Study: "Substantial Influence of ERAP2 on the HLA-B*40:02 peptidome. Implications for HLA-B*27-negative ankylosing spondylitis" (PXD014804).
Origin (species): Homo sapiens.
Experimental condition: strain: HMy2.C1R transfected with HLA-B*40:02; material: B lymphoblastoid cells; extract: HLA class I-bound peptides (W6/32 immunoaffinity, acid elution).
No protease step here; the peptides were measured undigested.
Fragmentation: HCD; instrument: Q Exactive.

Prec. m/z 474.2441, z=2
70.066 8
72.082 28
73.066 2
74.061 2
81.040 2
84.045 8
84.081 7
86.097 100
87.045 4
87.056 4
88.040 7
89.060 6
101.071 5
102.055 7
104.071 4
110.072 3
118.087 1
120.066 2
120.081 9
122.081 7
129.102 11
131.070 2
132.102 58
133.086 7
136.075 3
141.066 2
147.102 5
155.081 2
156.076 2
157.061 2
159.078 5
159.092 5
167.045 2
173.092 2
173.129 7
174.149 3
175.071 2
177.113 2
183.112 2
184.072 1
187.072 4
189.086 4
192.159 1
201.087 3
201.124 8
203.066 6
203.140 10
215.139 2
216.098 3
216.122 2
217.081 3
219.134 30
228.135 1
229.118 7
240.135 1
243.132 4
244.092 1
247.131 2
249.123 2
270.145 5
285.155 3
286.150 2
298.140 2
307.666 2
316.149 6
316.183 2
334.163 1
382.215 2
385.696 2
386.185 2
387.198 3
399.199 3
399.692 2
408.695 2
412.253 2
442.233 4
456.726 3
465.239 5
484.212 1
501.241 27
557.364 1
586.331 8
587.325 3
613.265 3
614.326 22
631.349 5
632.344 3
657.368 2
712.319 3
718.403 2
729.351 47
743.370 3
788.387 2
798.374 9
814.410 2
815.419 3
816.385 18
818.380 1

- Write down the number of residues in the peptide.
  8 residues long.

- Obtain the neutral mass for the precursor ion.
  946.474 Da, i.e. (m/z − 1.00728) × 2.

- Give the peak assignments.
  immonium T = 74.061, immonium E-18 = 84.045, immonium L/I = 86.097, immonium N = 87.056, immonium D = 88.040, immonium E = 102.055, y1 = 132.102, internal DS-28 = 175.071, y2-18 = 201.124, internal DS = 203.066, internal TN = 216.098, y2 = 219.134, internal NL = 228.135, internal LD = 229.118, b2 = 286.150, b5^2 = 307.666, y3-18 = 316.149, y3 = 334.163, b3 = 387.198, b7-18^2 = 399.692, b7^2 = 408.695, parent-18^2 = 465.239, b4-17 = 484.212, b4 = 501.241, a5 = 586.331, b5 = 614.326, b6-17 = 712.319, b6 = 729.351, a7 = 788.387, b7-18 = 798.374, b7 = 816.385

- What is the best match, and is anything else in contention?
  - RETNLDSL [98%]

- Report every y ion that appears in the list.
  y1, y2 and y3.

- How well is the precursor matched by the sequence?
  That is an error of +1.8 ppm, since the calculated m/z is 474.2433.